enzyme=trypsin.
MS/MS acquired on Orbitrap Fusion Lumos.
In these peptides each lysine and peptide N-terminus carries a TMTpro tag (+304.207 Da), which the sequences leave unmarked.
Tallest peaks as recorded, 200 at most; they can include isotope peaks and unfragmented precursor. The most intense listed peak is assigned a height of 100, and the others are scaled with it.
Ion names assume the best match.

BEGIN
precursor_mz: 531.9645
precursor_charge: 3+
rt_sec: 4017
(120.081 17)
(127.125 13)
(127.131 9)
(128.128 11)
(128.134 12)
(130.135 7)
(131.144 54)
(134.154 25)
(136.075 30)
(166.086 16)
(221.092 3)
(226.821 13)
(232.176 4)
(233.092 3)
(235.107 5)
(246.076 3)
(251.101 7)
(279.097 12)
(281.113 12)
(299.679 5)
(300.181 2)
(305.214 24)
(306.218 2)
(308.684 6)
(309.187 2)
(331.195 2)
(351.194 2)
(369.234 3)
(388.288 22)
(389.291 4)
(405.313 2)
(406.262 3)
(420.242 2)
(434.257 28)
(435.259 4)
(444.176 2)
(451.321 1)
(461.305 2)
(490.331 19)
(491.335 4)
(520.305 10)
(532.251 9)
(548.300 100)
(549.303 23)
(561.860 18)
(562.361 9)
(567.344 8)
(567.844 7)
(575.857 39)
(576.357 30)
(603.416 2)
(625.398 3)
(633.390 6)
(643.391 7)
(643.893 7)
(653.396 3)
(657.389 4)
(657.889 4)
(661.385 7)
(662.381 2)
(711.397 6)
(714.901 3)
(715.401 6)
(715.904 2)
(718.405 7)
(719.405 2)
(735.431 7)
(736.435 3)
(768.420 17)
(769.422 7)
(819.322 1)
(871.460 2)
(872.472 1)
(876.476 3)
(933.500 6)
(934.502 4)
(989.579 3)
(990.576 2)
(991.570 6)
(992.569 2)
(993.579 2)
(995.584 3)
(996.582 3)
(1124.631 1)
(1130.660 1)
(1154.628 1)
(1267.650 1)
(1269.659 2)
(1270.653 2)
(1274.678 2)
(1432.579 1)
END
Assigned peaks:
548.300  b2
131.144  tag reporter
575.857  b5 2+
136.075  Y immonium
576.357  b5 2+ iso1
434.257  b1
134.154  tag reporter
305.214  intact tag
549.303  b2 iso1
490.331  internal-GK
768.420  internal-GKYD
120.081  F immonium
166.086  y1
127.125  tag reporter
281.113  y2
279.097  internal-YD
128.134  tag reporter
128.128  tag reporter
520.305  a2
127.131  tag reporter
567.344  b5-NH3 2+
769.422  internal-GKYD iso1
130.135  tag reporter
661.385  b3
251.101  internal-YD-CO
718.405  b4
567.844  b5-NH3 2+ iso1
633.390  a3
711.397  internal-KYD
933.500  y5
491.335  internal-GK iso1
435.259  b1 iso1
657.889  b6 2+ iso1
657.389  b6 2+
934.502  y5 iso1
653.396  internal-GKY
714.901  b7 2+
876.476  y4
406.262  a1
306.218  intact tag iso1
719.405  b4 iso1
603.416  internal-IGK
444.176  y3
Proposed peptide: ENIGKYDF (99%)
Mods: only the fixed ones
Formula: C61[13C]14H114N12[15N]4O21
Precursor error: +1.3 ppm
Intensity explained: 76%
Bonds covered: 7 of 7
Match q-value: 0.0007